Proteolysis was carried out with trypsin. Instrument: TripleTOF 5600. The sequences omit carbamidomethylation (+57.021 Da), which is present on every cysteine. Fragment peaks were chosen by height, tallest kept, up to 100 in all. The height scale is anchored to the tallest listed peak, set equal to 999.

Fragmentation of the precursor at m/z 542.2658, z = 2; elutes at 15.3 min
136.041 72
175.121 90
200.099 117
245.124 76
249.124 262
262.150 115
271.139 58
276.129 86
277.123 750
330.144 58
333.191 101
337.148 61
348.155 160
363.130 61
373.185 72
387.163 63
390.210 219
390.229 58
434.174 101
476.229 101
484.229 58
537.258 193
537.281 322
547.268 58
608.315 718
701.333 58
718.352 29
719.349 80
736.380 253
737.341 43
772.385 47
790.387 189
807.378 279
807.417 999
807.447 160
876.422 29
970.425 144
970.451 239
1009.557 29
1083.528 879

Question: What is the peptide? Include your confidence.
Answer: LM(diox)AQAFGASR
Probability correct: 0.90

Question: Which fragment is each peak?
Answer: y1 175.121, y2 262.150, y3 333.191, y4 390.210, y5 537.281, y6 608.315, y7 736.380, y8 807.417, y9 970.451, b2 277.123, b3 348.155, y2-NH3 245.124, y4-NH3 373.185, y7-H2O 718.352, y7-NH3 719.349, y8-NH3 790.387, b3-H2O 330.144, a2 249.124, p 1083.528, int AQA 271.139, int M(diox)AQA 434.174

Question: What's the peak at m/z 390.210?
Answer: You are looking at y4 at m/z 390.210, which corresponds to the last 4 residues (GASR), charge 1+.

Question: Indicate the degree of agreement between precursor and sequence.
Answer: A theoretical m/z of 542.2662 puts the error at -0.8 ppm.